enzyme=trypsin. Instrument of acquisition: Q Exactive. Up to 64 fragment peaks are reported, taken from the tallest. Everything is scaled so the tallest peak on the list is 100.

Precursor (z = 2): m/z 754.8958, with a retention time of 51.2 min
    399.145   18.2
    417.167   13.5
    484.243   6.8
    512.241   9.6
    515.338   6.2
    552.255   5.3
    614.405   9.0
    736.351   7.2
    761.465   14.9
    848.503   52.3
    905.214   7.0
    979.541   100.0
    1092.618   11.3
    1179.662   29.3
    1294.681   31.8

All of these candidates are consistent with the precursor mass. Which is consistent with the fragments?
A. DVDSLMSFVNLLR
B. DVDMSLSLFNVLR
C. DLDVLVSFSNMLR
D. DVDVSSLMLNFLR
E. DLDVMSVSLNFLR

DVDSLMSFVNLLR (A). Count of matched b and y ions: 9 for A, 4 for B, 0 for C, 2 for D and 1 for E.

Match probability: 0.99
Peak assignments:
y4+	515.338
y5+ +V	614.405
y6+ +F	761.465
y7+ +S	848.503
y8+ +M	979.541
y9+ +L	1092.618
y10+ +S	1179.662
y11+ +D	1294.681
b4+	417.167
b4-H2O+	399.145
b5-H2O+	512.241